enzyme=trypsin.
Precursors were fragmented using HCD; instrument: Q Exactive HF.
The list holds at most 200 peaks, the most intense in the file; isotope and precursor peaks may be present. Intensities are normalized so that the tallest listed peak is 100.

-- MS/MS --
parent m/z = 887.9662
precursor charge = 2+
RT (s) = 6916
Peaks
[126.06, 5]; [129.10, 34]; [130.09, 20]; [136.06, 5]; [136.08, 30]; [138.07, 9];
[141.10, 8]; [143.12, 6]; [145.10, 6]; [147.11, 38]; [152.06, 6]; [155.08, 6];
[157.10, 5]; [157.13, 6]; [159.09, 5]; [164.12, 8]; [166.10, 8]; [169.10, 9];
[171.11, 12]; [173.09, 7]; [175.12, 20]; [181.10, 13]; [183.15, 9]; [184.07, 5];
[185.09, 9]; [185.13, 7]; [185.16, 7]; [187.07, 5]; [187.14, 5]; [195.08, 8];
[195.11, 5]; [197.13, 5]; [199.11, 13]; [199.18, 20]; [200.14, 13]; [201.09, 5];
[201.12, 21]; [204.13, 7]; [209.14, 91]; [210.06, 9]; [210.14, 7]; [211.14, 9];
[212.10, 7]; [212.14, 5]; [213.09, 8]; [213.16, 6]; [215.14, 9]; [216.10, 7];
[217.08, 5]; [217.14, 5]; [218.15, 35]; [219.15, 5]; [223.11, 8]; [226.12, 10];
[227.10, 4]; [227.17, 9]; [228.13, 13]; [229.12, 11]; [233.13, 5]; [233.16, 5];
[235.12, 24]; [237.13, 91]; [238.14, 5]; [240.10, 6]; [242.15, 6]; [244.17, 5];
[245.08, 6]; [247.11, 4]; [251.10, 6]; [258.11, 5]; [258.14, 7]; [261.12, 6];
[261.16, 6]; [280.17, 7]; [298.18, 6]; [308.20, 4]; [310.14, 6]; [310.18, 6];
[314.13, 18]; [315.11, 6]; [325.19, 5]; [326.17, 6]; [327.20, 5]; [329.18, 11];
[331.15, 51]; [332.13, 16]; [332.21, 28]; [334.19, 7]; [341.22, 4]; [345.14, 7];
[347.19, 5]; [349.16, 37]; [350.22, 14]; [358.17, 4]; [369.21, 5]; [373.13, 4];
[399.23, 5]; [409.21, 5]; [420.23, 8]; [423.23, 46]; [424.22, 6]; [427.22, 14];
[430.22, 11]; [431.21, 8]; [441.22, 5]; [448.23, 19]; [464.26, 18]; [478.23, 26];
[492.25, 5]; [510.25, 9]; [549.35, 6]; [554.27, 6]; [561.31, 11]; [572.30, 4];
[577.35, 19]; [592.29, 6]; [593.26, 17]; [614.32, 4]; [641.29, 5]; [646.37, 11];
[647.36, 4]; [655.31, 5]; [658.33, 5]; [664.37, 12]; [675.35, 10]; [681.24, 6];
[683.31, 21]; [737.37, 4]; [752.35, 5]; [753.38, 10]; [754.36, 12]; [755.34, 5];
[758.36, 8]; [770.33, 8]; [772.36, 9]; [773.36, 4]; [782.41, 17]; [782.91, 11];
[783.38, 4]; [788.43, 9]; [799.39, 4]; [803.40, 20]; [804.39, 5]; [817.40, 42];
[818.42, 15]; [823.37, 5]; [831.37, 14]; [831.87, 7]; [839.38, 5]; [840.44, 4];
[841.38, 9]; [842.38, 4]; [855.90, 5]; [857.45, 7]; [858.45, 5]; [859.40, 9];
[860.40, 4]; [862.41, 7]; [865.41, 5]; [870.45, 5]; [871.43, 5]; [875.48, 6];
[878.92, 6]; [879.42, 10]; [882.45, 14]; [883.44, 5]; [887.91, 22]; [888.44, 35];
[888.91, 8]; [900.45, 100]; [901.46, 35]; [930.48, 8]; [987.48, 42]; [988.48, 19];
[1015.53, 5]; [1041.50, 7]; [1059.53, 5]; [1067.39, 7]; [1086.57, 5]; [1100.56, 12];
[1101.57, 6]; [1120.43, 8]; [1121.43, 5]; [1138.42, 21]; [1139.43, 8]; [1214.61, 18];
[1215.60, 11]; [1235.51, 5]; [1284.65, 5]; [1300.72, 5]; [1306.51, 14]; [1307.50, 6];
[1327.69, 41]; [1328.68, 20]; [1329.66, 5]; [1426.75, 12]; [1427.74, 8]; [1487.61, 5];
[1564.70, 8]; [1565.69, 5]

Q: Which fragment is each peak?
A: y1 147.11, y2 218.15, y3 347.19, y4 478.23, y5 593.26, y7 803.40, y8 900.45, y9 987.48, y10 1100.56, y11 1214.61, y12 1327.69, y13 1426.75, y14++ 782.41, b2 212.10, b3 349.16, b4 448.23, b5 561.31, b6 675.35, b7 788.43, b8 875.48, y1-H2O 129.10, y1-NH3 130.09, y2-H2O 200.14, y2-NH3 201.12, y3-H2O 329.18, y8-H2O 882.45, b2-NH3 195.08, b3-H2O 331.15, b3-NH3 332.13, b4-H2O 430.22, b4-NH3 431.21, b6-NH3 658.33, b8-H2O 857.45, a4 420.23, a6 647.36, internal-ISP-H2O 280.17, internal-ISP 298.18, internal-PPL 308.20, internal-PLD 326.17, internal-VLN 327.20, internal-PHV 334.19, internal-LNI 341.22, internal-HVL 350.22, internal-PPLD 423.23, internal-HVLN 464.26, internal-PPLDM 554.27, internal-PPLDME 683.31, y7 isotope 804.39, b8-H2O isotope 858.45, y8-H2O isotope 883.44, y8 isotope 901.46, y9 isotope 988.48, y10 isotope 1101.57

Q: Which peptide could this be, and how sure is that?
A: NPHVLNISPPLDMEAK
Estimated confidence: 0.99

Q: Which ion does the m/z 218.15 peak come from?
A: Peak at m/z 218.15, assigned y2: the last 2 residues (AK), charge 1+.

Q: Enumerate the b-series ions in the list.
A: b2, b3, b4, b5, b6, b7 and b8.